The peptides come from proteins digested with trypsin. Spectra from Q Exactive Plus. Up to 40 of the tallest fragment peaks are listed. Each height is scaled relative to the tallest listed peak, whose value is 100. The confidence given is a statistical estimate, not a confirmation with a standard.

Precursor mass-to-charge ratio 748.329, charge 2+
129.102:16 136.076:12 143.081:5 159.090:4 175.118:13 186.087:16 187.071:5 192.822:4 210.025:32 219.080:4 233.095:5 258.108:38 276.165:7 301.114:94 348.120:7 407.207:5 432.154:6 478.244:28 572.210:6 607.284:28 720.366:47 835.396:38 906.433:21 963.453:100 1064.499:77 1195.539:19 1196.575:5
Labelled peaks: 175.118 is y1, 276.165 is y2, 407.207 is y3, 478.244 is y4, 607.284 is y5, 720.366 is y6, 835.396 is y7, 906.433 is y8, 963.453 is y9, 1064.499 is y10, 1195.539 is y11, 186.087 is b2, 301.114 is b3, 432.154 is b4, 572.210 is b6-H2O, 187.071 is int AD, 233.095 is int MT, 348.120 is int DMT
Proposed peptide: [Carbamyl]-AADMTGADIEAMTR, probability 90%
Calculated monoisotopic mass: 1494.6443 Da | Share of listed intensity explained: 81% | Backbone bonds with an ion: 12 of 13 | Observed mass: 1494.643 Da